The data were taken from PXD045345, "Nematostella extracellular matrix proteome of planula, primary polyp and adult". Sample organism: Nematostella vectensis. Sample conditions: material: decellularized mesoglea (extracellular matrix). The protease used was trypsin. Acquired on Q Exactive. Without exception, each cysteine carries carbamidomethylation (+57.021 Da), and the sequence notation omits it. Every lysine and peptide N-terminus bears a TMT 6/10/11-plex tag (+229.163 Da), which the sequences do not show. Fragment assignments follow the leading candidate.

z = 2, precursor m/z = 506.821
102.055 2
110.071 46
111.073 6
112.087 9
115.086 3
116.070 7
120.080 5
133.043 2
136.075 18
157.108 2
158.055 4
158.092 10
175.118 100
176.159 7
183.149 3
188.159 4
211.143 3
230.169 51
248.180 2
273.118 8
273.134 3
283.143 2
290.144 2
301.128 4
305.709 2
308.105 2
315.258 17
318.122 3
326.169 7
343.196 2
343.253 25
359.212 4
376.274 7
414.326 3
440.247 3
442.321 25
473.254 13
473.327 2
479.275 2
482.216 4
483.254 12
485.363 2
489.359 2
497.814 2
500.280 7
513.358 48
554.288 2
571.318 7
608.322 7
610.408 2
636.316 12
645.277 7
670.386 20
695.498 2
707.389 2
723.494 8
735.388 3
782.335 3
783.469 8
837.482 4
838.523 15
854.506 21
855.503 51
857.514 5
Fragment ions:
175.118: y1 +R
290.144: y2 +D
500.280: y4 +PL
571.318: y5 +A
670.386: y6 +V
343.253: b1 +I
442.321: b2 +V
513.358: b3 +A
610.408: b4 +P
723.494: b5 +L
838.523: b6 +D
157.108: y1-18
158.092: y1-17
273.118: y2-17
483.254: y4-17
554.288: y5-17
315.258: a1
414.326: a2
485.363: a3
695.498: a5
497.814: precursor-18^2
183.149: internal PL-28
211.143: internal PL
326.169: internal PLD
112.087: Imm-R-17
230.169: cleaved tag
Candidate: IVAPLDR (very high, 99%)
PTMs: only the fixed ones
Calculated monoisotopic mass: 1011.6280 Da
Explained intensity: 58%
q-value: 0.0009
Protein: Peptidase M12B domain-containing protein (NEMVEDRAFT_v1g215897, A7SQN0)
Location: 839-845
Species: Nematostella vectensis
Measured neutral mass: 1011.627 Da